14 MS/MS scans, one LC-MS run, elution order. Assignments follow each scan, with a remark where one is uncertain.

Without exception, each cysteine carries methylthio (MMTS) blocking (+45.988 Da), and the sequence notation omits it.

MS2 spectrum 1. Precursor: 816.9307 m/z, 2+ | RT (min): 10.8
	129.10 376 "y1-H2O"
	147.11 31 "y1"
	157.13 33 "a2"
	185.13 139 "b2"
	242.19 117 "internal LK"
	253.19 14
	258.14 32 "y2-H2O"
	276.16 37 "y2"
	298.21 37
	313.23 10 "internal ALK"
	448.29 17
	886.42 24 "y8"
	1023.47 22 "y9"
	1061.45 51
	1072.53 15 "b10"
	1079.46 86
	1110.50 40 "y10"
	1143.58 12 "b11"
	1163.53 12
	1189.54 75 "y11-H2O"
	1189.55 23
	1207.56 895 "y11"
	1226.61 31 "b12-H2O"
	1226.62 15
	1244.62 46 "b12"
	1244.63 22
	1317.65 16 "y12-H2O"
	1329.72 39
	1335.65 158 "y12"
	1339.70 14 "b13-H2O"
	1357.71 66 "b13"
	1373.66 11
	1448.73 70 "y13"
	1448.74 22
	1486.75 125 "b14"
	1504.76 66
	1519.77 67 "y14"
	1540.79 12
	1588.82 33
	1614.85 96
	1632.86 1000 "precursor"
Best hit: IALKPSHSSEATIEK + a sodium ion in place of a proton (+21.982 Da) (site open)
Confidence in the match: 0.90
Precursor neutral mass: 1631.847 Da

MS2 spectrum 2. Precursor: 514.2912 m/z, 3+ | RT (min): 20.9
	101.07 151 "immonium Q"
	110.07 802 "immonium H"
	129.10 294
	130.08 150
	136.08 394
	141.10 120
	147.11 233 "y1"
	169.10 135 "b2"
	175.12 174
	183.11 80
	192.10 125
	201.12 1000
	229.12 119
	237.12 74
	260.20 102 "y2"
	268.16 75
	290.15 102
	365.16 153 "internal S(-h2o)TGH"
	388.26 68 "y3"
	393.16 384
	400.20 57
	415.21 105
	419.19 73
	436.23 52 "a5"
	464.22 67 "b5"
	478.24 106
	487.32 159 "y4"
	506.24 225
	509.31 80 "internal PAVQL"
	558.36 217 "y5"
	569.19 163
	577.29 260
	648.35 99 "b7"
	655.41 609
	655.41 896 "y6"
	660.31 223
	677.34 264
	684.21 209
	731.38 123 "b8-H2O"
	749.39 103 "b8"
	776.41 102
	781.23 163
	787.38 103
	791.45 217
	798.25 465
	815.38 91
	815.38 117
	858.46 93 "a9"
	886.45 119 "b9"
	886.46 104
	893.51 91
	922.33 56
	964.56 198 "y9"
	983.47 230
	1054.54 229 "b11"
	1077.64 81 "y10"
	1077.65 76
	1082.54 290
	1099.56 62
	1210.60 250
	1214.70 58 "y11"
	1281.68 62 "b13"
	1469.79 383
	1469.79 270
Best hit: VS(-h2o)TGHLATHPAVQLK
Confidence in the match: 0.65
Alternatives: VST(-h2o)GHLATHPAVQLK (prob. 0.20)
The fragments leave the site open.
Protein: Vitellogenin-like (AOXY_G13922, A0AAD8G1Q3) | Precursor neutral mass: 1539.852 Da

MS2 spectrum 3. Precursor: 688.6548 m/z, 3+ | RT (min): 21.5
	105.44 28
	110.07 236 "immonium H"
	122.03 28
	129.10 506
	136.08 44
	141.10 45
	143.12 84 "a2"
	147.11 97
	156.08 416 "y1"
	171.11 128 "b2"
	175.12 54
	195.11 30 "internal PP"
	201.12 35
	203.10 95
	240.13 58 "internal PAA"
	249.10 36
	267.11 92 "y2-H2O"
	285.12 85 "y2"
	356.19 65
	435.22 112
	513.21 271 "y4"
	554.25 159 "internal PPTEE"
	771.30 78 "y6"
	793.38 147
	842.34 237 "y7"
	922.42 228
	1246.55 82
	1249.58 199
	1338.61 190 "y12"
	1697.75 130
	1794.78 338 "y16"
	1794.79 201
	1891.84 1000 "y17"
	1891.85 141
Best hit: VAPPTEEPAAEKAEEPMEH at M+2
Confidence in the match: 0.99
Mods: none | Protein: Proteasome subunit alpha type (EOD39_4168, A0A444TW89) | Precursor neutral mass: 2062.943 Da (M+2 peak)

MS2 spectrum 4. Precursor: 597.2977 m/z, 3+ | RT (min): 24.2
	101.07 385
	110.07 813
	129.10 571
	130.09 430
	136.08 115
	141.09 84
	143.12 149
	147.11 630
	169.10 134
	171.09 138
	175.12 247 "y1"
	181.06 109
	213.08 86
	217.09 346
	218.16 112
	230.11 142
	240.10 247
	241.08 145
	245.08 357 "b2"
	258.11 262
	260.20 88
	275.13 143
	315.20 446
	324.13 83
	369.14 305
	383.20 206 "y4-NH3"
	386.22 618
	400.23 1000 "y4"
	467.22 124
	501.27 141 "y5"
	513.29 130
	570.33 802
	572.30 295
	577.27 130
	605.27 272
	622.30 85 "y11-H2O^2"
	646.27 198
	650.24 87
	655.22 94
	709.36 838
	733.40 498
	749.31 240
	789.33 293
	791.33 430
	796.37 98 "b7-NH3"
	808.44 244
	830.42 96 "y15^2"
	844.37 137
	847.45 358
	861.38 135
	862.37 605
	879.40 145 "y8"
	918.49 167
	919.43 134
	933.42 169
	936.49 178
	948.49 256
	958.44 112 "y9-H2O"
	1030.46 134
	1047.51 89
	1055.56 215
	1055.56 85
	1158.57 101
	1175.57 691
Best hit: EDVALREPTKCTPAGR at M+1
Confidence in the match: 0.65
Precursor neutral mass: 1788.871 Da (M+1 peak)

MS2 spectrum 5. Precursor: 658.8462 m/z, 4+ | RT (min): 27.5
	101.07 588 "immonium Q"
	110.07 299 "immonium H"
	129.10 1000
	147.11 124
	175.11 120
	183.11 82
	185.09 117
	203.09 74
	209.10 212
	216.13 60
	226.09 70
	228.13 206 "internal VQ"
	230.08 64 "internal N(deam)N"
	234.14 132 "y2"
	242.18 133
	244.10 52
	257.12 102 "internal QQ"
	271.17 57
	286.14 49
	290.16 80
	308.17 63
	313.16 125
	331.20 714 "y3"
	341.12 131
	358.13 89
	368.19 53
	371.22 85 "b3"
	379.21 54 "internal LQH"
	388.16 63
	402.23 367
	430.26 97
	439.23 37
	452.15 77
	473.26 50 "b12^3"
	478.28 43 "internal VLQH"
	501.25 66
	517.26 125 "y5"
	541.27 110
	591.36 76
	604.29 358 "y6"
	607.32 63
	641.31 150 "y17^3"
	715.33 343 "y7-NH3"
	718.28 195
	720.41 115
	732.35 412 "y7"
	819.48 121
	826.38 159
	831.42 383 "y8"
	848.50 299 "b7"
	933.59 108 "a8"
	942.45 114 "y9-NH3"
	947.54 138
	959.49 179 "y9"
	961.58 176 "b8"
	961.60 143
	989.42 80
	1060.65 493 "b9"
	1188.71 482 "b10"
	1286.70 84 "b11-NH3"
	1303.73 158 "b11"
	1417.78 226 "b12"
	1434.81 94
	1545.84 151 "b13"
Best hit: IKEVLQHLVQN(deam)NQQQVQSDAPSK
Confidence in the match: 0.60
Alternatives: IKEVLQHLVQNN(deam)QQQVQSDAPSK (prob. 0.30)
The fragments leave the site open.
Precursor neutral mass: 2631.356 Da

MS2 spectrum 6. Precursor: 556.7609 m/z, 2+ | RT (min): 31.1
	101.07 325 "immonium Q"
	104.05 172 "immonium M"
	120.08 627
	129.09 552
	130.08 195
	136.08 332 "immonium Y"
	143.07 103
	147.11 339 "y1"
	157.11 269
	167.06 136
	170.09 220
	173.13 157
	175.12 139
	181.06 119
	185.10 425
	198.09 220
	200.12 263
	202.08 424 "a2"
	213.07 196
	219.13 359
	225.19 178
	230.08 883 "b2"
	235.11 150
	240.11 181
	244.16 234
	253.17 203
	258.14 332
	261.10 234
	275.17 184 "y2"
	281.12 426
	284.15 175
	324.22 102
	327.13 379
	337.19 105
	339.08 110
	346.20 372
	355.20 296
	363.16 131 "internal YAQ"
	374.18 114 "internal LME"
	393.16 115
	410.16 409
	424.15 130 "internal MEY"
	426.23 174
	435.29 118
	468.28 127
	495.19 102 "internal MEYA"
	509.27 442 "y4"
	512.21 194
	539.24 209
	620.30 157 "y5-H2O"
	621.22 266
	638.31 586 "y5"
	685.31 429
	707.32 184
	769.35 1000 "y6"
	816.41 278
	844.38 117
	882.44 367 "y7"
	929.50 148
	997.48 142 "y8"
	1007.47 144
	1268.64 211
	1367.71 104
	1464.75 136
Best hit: NDLMEYAQK at M+1
Confidence in the match: 0.99
Mods: none | Protein: Argininosuccinate synthase (ass1, A0AAD8FU30) | Precursor neutral mass: 1111.507 Da (M+1 peak)

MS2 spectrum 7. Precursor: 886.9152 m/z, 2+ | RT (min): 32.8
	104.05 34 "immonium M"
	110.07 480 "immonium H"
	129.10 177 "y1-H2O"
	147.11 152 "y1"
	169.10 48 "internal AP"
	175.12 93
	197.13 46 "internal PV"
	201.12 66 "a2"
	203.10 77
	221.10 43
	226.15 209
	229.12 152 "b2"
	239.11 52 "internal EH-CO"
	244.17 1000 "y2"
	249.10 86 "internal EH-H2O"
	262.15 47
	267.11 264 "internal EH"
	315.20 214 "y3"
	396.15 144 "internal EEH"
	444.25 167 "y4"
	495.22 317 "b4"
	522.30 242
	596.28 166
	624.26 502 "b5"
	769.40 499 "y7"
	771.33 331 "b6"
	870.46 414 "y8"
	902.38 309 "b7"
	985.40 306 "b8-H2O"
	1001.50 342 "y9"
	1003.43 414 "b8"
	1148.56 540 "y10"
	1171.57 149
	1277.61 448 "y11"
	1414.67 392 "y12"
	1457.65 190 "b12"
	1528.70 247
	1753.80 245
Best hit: VEEHEFMTPVEEAPK at M+1
Confidence in the match: 0.99
Mods: none | Protein: Rho GDP-dissociation inhibitor 2-like isoform X1 (ARHGDIB, A0AAD8G6F1) | Precursor neutral mass: 1771.816 Da (M+1 peak)

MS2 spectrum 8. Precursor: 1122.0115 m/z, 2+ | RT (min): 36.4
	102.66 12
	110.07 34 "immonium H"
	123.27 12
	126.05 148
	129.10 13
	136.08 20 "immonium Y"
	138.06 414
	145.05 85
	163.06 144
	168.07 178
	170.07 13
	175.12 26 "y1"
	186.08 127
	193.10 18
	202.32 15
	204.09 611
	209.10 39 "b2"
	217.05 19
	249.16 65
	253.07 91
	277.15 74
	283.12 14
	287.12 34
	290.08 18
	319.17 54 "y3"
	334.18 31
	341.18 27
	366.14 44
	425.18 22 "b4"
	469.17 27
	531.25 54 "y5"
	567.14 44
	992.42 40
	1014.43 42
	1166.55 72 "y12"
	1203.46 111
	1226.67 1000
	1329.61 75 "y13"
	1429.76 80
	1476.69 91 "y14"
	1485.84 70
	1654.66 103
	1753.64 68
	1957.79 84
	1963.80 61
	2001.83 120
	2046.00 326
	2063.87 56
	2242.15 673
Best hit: AHTDFGHFYGSSYVAAPDGSR at M+1
Confidence in the match: 0.80
Precursor neutral mass: 2242.008 Da (M+1 peak)

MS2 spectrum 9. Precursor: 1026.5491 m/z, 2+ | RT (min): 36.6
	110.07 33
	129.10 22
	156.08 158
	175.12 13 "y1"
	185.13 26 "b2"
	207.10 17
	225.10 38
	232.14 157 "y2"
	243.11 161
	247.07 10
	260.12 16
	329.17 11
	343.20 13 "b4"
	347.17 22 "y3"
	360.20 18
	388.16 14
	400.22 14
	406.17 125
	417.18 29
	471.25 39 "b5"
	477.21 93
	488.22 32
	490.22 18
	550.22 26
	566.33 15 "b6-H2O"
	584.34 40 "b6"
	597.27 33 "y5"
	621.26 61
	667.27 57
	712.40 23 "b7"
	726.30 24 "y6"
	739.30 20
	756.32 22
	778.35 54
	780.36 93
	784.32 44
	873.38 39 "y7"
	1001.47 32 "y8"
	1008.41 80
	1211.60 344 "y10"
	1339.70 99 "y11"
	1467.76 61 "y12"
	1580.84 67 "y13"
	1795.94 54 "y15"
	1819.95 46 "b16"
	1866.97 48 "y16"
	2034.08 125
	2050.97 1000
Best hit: ALASQLQKPIKFEYSN(deam)GR at M+1
Confidence in the match: 0.75
Precursor neutral mass: 2051.084 Da (M+1 peak)

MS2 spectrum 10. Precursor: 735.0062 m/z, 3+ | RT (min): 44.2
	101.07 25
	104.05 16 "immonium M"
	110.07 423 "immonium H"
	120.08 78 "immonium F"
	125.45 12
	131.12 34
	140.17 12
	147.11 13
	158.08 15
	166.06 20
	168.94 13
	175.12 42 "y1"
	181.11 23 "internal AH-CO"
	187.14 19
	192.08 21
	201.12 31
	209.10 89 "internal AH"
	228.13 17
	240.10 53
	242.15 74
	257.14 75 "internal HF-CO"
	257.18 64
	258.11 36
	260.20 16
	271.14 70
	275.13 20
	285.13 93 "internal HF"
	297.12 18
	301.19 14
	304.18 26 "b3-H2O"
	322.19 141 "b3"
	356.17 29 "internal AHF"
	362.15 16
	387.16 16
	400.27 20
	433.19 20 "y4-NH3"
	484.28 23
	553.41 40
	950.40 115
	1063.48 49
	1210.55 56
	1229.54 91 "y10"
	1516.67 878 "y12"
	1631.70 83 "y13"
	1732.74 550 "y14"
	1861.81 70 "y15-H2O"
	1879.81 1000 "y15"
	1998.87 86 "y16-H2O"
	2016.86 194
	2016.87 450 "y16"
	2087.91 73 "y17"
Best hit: IAHFTDMRPNEEFYSMGR at M+2
Confidence in the match: 0.85
Mods: none | Precursor neutral mass: 2201.997 Da (M+2 peak)

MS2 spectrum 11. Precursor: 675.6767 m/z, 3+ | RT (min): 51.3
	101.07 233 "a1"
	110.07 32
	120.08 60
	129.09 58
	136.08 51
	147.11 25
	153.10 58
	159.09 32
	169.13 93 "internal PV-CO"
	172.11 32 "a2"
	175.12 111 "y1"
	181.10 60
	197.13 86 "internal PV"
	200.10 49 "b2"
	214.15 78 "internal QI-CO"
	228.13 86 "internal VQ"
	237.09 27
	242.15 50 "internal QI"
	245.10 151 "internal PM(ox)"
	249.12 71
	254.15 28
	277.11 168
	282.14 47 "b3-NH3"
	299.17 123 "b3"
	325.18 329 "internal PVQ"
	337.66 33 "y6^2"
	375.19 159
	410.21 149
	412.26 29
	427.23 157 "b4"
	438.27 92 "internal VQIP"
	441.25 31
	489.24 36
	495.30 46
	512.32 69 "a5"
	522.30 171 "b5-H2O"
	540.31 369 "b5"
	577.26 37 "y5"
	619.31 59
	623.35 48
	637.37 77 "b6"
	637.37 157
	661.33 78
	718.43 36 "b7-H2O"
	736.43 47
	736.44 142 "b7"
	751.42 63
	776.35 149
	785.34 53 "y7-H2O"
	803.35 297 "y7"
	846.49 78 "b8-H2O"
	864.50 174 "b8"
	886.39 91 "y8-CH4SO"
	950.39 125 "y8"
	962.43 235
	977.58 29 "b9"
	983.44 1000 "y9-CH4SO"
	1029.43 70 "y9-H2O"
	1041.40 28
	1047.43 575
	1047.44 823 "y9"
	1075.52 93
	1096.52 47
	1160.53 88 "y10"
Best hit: QAVQIPVQIPM(ox)EPSDAER at M+1
Confidence in the match: 0.99
Mods: oxidation on M11 | Precursor neutral mass: 2024.008 Da (M+1 peak)

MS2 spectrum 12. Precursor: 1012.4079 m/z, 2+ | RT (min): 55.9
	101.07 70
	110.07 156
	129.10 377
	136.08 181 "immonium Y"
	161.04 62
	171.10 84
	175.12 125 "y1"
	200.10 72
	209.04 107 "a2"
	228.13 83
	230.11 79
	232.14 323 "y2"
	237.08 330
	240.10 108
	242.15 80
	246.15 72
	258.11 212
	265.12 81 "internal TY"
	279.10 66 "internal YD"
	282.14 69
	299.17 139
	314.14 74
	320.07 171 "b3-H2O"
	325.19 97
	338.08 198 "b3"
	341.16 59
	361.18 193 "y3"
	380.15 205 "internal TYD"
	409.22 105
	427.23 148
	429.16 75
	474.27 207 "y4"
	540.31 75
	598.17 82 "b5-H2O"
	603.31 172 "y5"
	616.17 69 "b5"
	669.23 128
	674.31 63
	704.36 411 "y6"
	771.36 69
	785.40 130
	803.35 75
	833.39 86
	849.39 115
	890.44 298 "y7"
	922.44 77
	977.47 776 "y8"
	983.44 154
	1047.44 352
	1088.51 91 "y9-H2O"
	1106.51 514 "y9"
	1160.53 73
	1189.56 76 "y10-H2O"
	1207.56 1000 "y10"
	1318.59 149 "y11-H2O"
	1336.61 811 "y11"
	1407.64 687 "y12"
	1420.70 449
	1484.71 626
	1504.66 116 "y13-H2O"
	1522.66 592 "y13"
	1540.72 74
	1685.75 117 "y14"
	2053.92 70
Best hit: SCTYDAETQ(deam)SWTELEGR at M+1
Confidence in the match: 0.90
Mods: deamidation on Q9 | Protein: Zona pellucida sperm-binding protein 3 (AOXY_G29613, A0AAD8FTQ6) | Precursor neutral mass: 2022.801 Da (M+1 peak)

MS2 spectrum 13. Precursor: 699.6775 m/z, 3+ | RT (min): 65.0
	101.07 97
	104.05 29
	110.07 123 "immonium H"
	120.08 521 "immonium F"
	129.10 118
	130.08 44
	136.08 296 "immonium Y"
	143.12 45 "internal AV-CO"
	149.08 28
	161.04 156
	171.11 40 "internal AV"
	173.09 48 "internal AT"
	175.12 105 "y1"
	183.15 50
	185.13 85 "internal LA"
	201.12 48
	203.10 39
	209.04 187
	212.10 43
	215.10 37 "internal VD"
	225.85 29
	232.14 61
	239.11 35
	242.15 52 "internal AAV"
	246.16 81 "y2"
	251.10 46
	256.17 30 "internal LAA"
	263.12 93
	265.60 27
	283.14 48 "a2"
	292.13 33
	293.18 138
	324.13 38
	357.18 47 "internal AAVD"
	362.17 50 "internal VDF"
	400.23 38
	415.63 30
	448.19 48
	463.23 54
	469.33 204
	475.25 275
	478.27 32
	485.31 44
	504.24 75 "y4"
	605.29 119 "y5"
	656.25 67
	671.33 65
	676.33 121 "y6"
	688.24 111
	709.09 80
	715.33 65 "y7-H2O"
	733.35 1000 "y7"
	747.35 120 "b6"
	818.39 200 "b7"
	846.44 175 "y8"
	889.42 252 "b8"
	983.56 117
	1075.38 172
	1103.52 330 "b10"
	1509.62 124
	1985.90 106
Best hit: FYHADLAAVDFIGATEEAR at M+1
Confidence in the match: 0.99
Mods: none | Precursor neutral mass: 2096.011 Da (M+1 peak)

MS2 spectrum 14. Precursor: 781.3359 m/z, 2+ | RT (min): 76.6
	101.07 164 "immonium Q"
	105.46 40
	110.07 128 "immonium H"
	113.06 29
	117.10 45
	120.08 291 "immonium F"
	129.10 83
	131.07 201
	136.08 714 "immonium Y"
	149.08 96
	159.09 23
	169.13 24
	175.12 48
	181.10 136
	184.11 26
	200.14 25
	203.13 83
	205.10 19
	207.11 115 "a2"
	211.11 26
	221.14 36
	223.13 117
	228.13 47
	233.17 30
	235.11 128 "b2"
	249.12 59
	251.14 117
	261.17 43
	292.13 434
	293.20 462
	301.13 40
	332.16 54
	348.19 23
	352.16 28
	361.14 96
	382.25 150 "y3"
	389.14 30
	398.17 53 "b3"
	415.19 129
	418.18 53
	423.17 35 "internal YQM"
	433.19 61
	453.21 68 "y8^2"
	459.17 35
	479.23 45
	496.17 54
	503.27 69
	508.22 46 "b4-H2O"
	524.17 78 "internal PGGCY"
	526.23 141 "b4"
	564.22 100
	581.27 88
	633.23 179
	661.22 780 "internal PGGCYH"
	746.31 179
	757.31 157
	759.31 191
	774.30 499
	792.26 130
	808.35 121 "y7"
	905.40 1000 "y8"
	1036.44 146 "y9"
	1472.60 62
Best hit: FSYQMPGGCYHIL
Confidence in the match: 0.99
Mods: only the fixed ones | Mass error: +0.6 ppm | Precursor neutral mass: 1560.657 Da

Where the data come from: The sample material stems from Acipenser baerii. The proteins underwent trypsin digestion. Recorded on Orbitrap Exploris 480.